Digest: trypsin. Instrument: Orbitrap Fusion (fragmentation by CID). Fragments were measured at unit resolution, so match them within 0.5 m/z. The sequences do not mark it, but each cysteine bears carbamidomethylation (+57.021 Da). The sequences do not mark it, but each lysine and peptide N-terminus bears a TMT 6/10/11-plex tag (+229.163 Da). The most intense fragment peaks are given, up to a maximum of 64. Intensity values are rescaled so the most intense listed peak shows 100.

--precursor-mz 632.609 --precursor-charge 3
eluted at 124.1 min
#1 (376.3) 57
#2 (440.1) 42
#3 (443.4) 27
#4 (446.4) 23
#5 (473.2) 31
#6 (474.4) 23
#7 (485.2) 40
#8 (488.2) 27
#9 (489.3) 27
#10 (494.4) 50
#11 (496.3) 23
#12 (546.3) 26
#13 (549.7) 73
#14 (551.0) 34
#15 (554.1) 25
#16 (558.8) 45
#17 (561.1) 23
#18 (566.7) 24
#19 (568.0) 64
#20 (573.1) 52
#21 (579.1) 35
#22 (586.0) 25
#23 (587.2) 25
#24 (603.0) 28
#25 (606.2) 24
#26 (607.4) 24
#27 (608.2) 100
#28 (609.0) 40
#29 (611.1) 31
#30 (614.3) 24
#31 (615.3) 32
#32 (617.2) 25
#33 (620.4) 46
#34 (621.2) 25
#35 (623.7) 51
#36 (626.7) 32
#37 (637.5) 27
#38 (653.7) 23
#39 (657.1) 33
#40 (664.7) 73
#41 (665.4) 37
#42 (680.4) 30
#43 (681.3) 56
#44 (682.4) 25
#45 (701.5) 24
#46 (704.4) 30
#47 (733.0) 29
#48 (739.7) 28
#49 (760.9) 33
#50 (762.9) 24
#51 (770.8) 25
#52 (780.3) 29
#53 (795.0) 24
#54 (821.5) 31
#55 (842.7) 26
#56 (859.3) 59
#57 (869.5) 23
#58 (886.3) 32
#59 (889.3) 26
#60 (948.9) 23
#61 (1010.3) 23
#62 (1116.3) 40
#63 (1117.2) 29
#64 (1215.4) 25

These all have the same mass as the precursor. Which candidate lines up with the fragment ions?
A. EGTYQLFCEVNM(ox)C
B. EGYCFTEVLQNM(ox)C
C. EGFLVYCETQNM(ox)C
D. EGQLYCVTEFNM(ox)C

It's B: EGYCFTEVLQNM(ox)C. How many b and y ions does each candidate match? 2 for A, 10 for B, 2 for C and 3 for D.

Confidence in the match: almost certain, 99%
Ions assigned:
ion	m/z
y3	440.1
b6-18^2+	485.2
b6^2+	494.4
b7-18^2+	549.7
b7^2+	558.8
b3-18	561.1
y4	568.0
b3	579.1
b8^2+	608.2
prec-18^3+	626.7
b9^2+	664.7
y5	681.3
y5 isotope	682.4
y6	780.3
b12^2+	859.3
b5	886.3
y8	1010.3
b7	1116.3
b7 isotope	1117.2
b8	1215.4